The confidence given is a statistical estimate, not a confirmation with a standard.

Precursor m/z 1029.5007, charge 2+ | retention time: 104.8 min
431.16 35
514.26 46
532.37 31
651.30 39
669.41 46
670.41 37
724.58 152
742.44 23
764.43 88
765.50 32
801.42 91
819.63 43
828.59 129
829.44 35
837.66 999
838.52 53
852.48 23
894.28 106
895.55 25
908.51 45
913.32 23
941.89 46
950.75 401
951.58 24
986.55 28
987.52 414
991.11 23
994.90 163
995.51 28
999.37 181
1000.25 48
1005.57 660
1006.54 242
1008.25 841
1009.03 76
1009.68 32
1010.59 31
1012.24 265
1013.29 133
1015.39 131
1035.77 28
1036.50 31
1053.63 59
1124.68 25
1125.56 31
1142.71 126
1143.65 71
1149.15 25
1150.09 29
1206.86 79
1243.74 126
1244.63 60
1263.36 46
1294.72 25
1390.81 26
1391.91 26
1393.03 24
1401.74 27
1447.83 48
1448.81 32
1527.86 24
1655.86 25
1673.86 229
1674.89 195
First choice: (carb)-DLLPEGFTHPGSPNGTFTK
Confidence: leaning, 65%
Not ruled out: something unlisted - doubtful, 35%
Observed mass: 2056.987 Da
Ions assigned: 837.66 = y_16²⁺, 1005.57 = y_10, 987.52 = y_10-H2O, 950.75 = y_18²⁺, 1006.54 = y_10+i, 1673.86 = y_16, 1674.89 = y_16+i, 724.58 = y_14²⁺, 828.59 = y_16-H2O²⁺, 1243.74 = y_12, 1142.71 = y_11, 894.28 = y_17²⁺, 764.43 = y_7, 1143.65 = y_11+i, 1244.63 = y_12+i, 1053.63 = b_9, 1447.83 = y_14, 908.51 = y_9, 765.50 = y_7+i, 1448.81 = y_14+i, 1125.56 = y_11-NH3, 1390.81 = y_13, 1391.91 = y_13+i, 1294.72 = b_12, 1655.86 = y_16-H2O, 1124.68 = y_11-H2O

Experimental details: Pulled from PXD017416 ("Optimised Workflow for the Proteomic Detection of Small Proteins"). Sample origin: Bacillus subtilis subsp. subtilis str. 168. The sample: strain: 168 trp+; material: cells; extract: Lys-C digest; method: LTQ Orbitrap Elite, CID. Dissociation method: CID. The fragment scans are low resolution (about ±0.5 m/z).